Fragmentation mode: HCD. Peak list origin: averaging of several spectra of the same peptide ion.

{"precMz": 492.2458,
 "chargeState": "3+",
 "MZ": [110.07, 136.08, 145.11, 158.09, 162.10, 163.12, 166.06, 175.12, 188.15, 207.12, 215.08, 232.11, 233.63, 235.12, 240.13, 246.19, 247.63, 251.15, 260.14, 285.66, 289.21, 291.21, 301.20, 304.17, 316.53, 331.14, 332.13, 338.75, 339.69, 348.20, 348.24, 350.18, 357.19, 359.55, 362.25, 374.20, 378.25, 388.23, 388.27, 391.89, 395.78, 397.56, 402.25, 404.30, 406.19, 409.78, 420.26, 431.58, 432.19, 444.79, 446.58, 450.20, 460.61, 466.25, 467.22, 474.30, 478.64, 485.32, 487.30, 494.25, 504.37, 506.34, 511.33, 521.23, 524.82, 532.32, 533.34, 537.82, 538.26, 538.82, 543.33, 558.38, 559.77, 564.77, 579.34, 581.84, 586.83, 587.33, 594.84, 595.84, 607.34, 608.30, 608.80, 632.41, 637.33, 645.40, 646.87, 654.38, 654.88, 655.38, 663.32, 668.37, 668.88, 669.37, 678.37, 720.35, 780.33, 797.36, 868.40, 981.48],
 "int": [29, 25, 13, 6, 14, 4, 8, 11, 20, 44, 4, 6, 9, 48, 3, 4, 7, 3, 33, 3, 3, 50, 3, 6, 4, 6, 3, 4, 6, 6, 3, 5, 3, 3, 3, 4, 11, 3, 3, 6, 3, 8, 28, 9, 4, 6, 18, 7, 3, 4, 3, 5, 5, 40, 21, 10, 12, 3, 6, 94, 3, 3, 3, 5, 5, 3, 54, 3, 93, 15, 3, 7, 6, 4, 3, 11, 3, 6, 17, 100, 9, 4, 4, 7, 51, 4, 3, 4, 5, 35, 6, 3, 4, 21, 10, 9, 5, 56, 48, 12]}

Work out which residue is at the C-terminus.
The residue is arginine (R).

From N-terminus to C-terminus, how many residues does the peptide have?
It has 11 residues.

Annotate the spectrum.
175.12: y1
467.22: y3
538.26: y4
637.33: y5
797.36: y6
868.40: y7
981.48: y8
559.77: y9^2+
608.30: y10^2+
260.14: b1
357.19: b2
494.25: b3
247.63: b3^2+
607.34: b4
678.37: b5
339.69: b5^2+
158.09: y1-17
450.20: y3-17
521.23: y4-17
780.33: y6-17
466.25: a3
579.34: a4
207.12: int(PH-28)
235.12: int(PH)
251.15: int(HL)
331.14: int(AC(cam)V)
348.20: int(PHL)
110.07: Imm-H
136.08: Imm-Y
145.11: tag ion
608.80: y10^2+ 13C

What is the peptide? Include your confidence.
(itraq4)-DPHLAC(cam)VAYER
Confidence in the match: confident
Other candidates: none

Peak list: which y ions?
y1, y3, y4, y5, y6, y7, y8, y9 and y10.